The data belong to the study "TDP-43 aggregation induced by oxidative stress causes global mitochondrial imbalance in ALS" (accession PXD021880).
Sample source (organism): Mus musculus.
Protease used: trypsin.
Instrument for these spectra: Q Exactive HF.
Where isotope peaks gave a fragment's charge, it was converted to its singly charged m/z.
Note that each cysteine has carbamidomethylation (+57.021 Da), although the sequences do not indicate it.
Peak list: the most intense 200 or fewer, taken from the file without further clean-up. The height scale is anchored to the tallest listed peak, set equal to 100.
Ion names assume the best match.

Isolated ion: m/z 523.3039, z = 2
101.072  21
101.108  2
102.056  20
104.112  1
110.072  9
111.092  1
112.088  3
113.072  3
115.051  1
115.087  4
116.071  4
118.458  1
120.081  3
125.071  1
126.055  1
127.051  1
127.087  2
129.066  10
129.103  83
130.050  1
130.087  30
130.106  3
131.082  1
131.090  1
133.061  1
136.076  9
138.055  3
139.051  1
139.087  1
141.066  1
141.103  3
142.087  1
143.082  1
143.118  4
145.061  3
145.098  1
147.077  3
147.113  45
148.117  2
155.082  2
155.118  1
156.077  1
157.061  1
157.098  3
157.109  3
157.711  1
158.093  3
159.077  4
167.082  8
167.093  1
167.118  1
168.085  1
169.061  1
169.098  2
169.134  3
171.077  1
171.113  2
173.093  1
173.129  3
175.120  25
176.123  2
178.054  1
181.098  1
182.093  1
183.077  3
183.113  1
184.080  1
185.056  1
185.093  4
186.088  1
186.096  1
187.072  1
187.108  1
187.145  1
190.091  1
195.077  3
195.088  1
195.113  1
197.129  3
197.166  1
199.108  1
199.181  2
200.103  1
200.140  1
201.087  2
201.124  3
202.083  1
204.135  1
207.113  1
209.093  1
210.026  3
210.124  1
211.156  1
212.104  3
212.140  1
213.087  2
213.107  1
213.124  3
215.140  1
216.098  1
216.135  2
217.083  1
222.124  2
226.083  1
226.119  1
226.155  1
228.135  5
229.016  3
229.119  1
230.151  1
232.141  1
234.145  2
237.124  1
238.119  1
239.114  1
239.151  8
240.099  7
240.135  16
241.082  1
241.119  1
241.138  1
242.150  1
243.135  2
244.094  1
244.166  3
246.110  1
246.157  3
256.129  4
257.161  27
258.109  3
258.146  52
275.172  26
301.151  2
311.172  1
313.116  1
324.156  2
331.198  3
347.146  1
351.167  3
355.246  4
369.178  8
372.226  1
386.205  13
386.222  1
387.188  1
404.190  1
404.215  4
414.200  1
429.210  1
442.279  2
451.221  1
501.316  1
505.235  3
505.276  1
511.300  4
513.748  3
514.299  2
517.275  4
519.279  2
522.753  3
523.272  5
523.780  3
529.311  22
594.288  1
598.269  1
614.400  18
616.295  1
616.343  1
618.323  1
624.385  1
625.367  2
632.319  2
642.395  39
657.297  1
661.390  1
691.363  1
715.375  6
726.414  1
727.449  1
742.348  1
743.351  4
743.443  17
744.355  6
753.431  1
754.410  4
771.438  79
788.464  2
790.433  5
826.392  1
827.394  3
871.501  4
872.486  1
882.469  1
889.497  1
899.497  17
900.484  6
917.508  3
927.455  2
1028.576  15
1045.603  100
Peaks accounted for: y1 +K = 147.113 | y2 +Q = 275.172 | y3 +E = 404.215 | y6 +SSI = 691.363 | y7 +V = 790.433 | y8 +V = 889.497 | b3 +RVV = 355.246 | b4 +S = 442.279 | b5 +S = 529.311 | b6 +I = 642.395 | b7 +E = 771.438 | b7(2+) = 386.222 | b8 +Q = 899.497 | y1-H2O = 129.103 | y1-NH3 = 130.087 | y2-H2O = 257.161 | y2-NH3 = 258.146 | y3-H2O = 386.205 | y3-NH3 = 387.188 | b2-NH3 = 239.151 | b5-H2O = 511.300 | b6-H2O = 624.385 | b6-NH3 = 625.367 | b7-H2O = 753.431 | b7-NH3 = 754.410 | b8-NH3 = 882.469 | a5 = 501.316 | a6 = 614.400 | a7 = 743.443 | a8 = 871.501 | p-H2O(2+) = 514.299 | p = 1045.603 | immonium Q = 101.072 | immonium K = 101.108 | immonium E = 102.056 | immonium R-NH3 = 112.088 | y1-H2O iso1 = 130.106 | y1-NH3 iso1 = 131.090 | y1 iso1 = 148.117
Suggested sequence: RVVSSIEQK
Estimated probability: 0.99
Modifications: none
Calculated monoisotopic mass: 1044.5928 Da
Mass error: +0.5 ppm
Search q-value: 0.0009
Neutral mass: 1044.593 Da
Stretches of unproven order: none